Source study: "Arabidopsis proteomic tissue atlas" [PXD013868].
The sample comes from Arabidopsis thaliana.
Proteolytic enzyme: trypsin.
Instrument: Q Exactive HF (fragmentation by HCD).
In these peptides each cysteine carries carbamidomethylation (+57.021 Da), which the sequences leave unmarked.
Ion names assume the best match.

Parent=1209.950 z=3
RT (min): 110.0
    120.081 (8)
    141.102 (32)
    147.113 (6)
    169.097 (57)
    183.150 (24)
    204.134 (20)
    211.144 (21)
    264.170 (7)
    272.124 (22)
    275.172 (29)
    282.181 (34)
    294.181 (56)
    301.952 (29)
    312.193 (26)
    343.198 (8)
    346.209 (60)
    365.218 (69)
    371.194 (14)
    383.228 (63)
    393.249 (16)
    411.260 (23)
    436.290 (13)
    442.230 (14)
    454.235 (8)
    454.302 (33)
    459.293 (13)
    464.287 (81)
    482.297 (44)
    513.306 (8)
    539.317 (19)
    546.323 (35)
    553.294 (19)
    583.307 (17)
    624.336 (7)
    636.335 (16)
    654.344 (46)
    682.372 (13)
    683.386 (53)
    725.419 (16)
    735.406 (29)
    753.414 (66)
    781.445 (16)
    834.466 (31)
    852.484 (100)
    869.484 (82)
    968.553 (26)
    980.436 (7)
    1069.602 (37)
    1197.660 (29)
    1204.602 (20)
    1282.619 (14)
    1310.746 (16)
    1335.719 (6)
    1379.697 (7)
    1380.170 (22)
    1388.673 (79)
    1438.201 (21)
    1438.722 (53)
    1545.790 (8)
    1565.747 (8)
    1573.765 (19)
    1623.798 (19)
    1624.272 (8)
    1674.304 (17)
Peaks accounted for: 852.484 [b9] | 869.484 [y9] | 464.287 [b5-H2O] | 1388.673 [y26^2+] | 365.218 [b4-H2O] | 753.414 [b8] | 383.228 [b4] | 346.209 [y4] | 169.097 [b2] | 294.181 [internal-PIT-H2O] | 683.386 [y7] | 654.344 [b7] | 482.297 [b5] | 1069.602 [y11] | 546.323 [y6] | 282.181 [b3] | 454.302 [a5] | 141.102 [a2] | 834.466 [b9-H2O] | 1197.660 [y12] | 275.172 [y3] | 735.406 [b8-H2O] | 968.553 [y10] | 312.193 [internal-PIT] | 183.150 [internal-PI-CO] | 411.260 [internal-PITV] | 272.124 [internal-VGD] | 1380.170 [y26-NH3^2+] | 211.144 [internal-PI] | 1438.201 [y27^2+] | 204.134 [y2] | 539.317 [b6] | 1573.765 [y30^2+] | 583.307 [internal-PITVGD] | 636.335 [b7-H2O] | 725.419 [a8] | 1310.746 [y13] | 371.194 [internal-VGDV] | 459.293 [y5] | 343.198 [internal-LQT] | 120.081 [immonium F] | 264.170 [b3-H2O] | 1335.719 [b14] | 147.113 [y1]
Proposed peptides:
- APITVGDVVPDGTISFFDENDQLQTVSVHSIAAGK: 0.99
Elemental formula: C160H251N41O55 | Calculated monoisotopic mass: 3626.8104 Da | Explained intensity: 83% | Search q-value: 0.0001 | Observed mass: 3626.828 Da | Residues the ladder does not order: A1-P2, P10-I14, S15-Q22, S27-V28